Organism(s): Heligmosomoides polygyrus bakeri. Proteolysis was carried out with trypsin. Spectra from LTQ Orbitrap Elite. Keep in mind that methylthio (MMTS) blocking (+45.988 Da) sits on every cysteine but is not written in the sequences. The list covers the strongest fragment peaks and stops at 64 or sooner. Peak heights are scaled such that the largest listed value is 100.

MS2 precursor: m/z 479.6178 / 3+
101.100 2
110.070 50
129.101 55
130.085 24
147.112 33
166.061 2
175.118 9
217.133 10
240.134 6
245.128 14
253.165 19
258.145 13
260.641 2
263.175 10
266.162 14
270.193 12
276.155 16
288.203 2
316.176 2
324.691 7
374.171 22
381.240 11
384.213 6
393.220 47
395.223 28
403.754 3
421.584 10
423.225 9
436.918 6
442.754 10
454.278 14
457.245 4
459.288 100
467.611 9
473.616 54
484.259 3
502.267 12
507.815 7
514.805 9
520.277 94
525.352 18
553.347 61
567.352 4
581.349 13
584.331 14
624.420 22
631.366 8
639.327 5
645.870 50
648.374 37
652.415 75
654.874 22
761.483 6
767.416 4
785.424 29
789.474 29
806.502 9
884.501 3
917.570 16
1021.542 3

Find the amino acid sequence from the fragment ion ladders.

Charge 3+ and m/z 479.6178 put the neutral mass of the precursor at 1435.832 Da.

y-ion series, C-terminus onward, starting at 19.018 (water plus a proton):
y1 147.112: +128.094 = K
y2 276.155: +129.043 = E
y3 423.225: +147.070 = F
y4 520.277: +97.052 = P
y5 648.374: +128.097 = K
y7 884.501: +236.127 = tentatively H + V, order unknown
Taking the last y ion from MH+ leaves 552.34 = a gap that this step does not resolve

b series (read from the N-terminus; start 1.007, a proton):
b2 270.193: +269.186 = tentatively L/I + R, order unknown
b4 454.278: +184.085 = tentatively P + S, order unknown
b5 553.347: +99.069 = V
b6 652.415: +99.068 = V
b7 789.474: +137.059 = H
b8 917.570: +128.096 = K

What the steps support is {269.186}{184.085}VVHKPFEK; they leave the rest open.

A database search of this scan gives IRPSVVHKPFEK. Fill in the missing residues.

269.186 Da is IR, whose residues add up to 269.185.
184.085 Da is PS, whose residues add up to 184.085.
Whole peptide: calculated 1435.830 Da, measured 1435.832.

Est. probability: 99%
Peak identities:
110.070	immonium H
129.101	y1-H2O
130.085	y1-NH3
147.112	y1
175.118	b3-H2O++
217.133	int. PF-CO
245.128	int. PF
253.165	b2-NH3
258.145	y2-H2O
260.641	y4++
266.162	int. HK
270.193	b2
276.155	y2
316.176	y5-NH3++
324.691	y5++
374.171	int. PFE
384.213	y6-H2O++
393.220	y6++
423.225	y3
442.754	y7++
454.278	b4
459.288	b8++
473.616	p-H2O+++
502.267	y4-H2O
507.815	b9++
520.277	y4
525.352	a5
553.347	b5
581.349	b10++
584.331	y10++
624.420	a6
645.870	b11++
648.374	y5
652.415	b6
761.483	a7
767.416	y6-H2O
789.474	b7
884.501	y7
917.570	b8